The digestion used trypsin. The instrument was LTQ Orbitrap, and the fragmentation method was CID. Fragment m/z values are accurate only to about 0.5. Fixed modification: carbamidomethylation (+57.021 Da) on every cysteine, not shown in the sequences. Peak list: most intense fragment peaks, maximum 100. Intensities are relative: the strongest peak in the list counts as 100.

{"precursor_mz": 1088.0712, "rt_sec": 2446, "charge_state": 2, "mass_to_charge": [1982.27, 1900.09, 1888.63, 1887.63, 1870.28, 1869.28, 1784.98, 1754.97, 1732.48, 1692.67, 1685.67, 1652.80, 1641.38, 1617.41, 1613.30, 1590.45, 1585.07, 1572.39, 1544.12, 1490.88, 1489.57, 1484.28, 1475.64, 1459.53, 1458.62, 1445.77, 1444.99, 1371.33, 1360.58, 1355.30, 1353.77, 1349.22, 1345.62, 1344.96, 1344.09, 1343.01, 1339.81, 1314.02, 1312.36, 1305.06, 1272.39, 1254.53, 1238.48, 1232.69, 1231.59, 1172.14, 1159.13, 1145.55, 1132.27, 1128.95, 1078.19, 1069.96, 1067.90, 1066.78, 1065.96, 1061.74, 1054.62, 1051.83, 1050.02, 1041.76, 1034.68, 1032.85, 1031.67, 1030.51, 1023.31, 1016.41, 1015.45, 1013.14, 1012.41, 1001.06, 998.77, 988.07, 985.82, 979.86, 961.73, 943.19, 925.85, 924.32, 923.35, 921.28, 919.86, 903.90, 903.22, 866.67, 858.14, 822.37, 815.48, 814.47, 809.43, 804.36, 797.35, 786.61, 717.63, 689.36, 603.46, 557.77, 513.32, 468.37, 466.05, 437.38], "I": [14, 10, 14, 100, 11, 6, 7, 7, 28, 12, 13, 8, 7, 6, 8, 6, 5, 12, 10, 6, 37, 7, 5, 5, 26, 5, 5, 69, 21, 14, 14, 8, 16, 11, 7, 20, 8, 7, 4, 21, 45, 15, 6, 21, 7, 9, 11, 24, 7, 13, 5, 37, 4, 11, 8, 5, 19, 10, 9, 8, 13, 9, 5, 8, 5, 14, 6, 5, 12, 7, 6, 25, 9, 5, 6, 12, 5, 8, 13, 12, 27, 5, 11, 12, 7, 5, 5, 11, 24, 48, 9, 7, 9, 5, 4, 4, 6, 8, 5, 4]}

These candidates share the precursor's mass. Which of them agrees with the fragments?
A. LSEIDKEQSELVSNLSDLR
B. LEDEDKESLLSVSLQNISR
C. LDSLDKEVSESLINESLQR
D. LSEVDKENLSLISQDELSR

A. How many b and y ions match? 27 for A, 4 for B, 3 for C and 4 for D.

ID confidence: confident
Peak identities: 804.36: y7, 903.22: y8, 1016.41: y9, 1145.55: y10, 1232.69: y11, 1360.58: y12, 1489.57: y13, 809.43: y14++, 1732.48: y15, 923.35: y16++, 988.07: y17++, 943.19: b8, 1030.51: b9, 1272.39: b11, 1371.33: b12, 1458.62: b13, 1572.39: b14, 1685.67: b15, 1887.63: b17, 797.35: b7-H2O, 1012.41: b9-H2O, 1254.53: b11-H2O, 1031.67: b9 isotope, 1459.53: b13 isotope, 1888.63: b17 isotope